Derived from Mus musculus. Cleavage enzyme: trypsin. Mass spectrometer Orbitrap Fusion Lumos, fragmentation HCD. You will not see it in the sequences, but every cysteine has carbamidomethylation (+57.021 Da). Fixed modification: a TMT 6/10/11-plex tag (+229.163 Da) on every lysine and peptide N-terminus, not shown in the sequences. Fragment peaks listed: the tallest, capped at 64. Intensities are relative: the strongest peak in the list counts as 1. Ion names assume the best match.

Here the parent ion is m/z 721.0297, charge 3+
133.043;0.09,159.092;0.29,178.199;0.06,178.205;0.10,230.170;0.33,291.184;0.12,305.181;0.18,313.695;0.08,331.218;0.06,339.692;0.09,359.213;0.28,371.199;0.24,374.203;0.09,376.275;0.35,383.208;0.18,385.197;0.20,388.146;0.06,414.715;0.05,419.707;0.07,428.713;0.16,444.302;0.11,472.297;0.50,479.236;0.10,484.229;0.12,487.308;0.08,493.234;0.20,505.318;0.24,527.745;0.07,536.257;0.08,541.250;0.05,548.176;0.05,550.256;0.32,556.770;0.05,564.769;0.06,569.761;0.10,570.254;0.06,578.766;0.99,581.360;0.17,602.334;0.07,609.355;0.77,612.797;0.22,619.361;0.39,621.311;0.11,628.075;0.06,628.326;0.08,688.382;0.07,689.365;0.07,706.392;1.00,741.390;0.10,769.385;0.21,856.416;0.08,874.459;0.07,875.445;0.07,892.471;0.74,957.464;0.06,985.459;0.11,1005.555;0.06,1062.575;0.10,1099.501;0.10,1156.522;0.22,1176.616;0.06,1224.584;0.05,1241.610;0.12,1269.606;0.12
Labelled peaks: 376.275 y1; 505.318 y2; 619.361 y3; 706.392 y4; 892.471 y5; 1005.555 y6; 1062.575 y7; 1176.616 y8; 359.213 b1; 472.297 b2; 609.355 b3; 305.181 b3²⁺; 769.385 b4; 385.197 b4²⁺; 856.416 b5; 428.713 b5²⁺; 985.459 b6; 493.234 b6²⁺; 1099.501 b7; 550.256 b7²⁺; 1156.522 b8; 578.766 b8²⁺; 1269.606 b9; 487.308 y2-H2O; 602.334 y3-NH3; 688.382 y4-H2O; 689.365 y4-NH3; 874.459 y5-H2O; 875.445 y5-NH3; 419.707 b5-H2O²⁺; 484.229 b6-H2O²⁺; 541.250 b7-H2O²⁺; 569.761 b8-H2O²⁺; 570.254 b8-NH3²⁺; 331.218 a1; 444.302 a2; 581.360 a3; 741.390 a4; 957.464 a6; 1241.610 a9; 388.146 SENG internal; 133.043 immonium C(cam); 159.092 immonium W; 230.170 intact tag
Peptide candidates:
1. EIHCSENGLWSNEK, probability 99%
Modifications: only the fixed ones | Bonds covered: 13 of 13 | Protein: Complement factor H (Cfh, P06909) | Precursor neutral mass: 2160.067 Da | Order not fixed by the main ion series: none